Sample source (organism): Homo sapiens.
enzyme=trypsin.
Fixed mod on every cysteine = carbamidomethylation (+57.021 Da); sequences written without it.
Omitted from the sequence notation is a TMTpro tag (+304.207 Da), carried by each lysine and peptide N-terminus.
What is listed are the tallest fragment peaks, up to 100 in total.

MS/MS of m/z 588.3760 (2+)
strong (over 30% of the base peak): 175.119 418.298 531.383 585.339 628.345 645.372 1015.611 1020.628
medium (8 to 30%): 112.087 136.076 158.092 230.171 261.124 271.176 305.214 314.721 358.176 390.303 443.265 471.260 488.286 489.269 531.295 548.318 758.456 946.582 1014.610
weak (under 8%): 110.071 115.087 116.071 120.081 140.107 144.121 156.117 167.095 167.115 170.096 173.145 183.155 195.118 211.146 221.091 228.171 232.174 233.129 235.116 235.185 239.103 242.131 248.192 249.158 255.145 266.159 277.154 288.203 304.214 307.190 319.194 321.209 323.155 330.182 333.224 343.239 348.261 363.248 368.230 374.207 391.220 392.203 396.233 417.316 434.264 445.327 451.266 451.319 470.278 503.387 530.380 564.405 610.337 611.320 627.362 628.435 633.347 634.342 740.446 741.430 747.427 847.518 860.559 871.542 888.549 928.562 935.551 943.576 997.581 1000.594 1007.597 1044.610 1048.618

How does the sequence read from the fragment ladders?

The 2+ precursor at m/z 588.3760 corresponds to a neutral mass of 1174.737 Da.

Take water plus a proton (19.018) as the start and read the y series from the C-terminus:
y1 175.119: +156.101 = R
y2 288.203: +113.084 = L/I
y3 451.266: +163.063 = Y
y4 548.318: +97.052 = P
y5 645.372: +97.054 = P
y6 758.456: +113.084 = L/I
Spacing between the final y ion and MH+: 417.29 = L/I with the terminal +304.21

b fragments, read from the N-terminus, starting with one proton (1.007):
b1 418.298: +417.291 = L/I with the terminal +304.21
b2 531.383: +113.085 = L/I
b3 628.435: +97.052 = P
b5 888.549: +260.114 = a gap consistent with L/I + M(+15.99), or P + Y
Delta mass, final b ion to full peptide (MH+ minus water): 269.19 = a gap consistent with L/I + R

The matching sequence is LLPPYLR, which has a calculated mass of 1174.740 Da. The mass differences alone cannot distinguish L from I.

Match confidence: near certain, 99%
Assignments: 112.087 -> imm. R-NH3 | 136.076 -> imm. Y | 158.092 -> y1-NH3 | 175.119 -> y1 | 233.129 -> internal PY-CO | 249.158 -> internal YL-CO | 261.124 -> internal PY | 271.176 -> y2-NH3 | 277.154 -> internal YL | 288.203 -> y2 | 305.214 -> whole tag | 358.176 -> internal PPY | 374.207 -> internal PYL | 390.303 -> a1 | 418.298 -> b1 | 451.266 -> y3 | 471.260 -> internal LPPY | 503.387 -> a2 | 531.295 -> y4-NH3 | 531.383 -> b2 | 548.318 -> y4 | 628.345 -> y5-NH3 | 628.435 -> b3 | 645.372 -> y5 | 741.430 -> y6-NH3 | 758.456 -> y6 | 860.559 -> a5 | 888.549 -> b5